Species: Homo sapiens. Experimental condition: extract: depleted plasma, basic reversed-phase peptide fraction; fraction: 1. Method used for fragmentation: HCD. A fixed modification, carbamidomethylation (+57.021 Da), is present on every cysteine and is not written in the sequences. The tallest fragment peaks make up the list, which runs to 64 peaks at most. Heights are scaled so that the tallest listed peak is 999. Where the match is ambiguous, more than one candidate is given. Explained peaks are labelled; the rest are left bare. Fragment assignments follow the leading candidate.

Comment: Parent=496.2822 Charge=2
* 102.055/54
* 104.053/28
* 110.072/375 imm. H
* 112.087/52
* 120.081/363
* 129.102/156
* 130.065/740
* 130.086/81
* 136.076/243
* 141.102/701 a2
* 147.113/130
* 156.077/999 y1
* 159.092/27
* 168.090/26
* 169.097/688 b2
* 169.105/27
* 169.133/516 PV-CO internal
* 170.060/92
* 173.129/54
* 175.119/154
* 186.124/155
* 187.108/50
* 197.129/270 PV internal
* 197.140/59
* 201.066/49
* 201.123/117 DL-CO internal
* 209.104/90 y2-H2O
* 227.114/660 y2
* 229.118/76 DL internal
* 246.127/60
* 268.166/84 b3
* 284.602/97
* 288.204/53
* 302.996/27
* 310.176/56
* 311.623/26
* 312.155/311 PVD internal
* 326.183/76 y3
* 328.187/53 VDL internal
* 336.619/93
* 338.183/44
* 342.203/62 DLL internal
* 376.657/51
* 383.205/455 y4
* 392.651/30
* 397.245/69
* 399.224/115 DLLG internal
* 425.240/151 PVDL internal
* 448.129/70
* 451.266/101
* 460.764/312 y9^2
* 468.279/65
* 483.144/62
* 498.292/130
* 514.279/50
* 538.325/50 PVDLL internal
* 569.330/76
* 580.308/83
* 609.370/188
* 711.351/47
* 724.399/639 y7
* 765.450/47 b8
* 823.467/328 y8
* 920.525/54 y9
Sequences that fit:
#1 APVDLLGVAH: 99%
Modified residues: none
Monoisotopic mass: 990.5498 Da
From protein: Complement C4-A (C4A, P0C0L4)
Protein positions: 1205-1214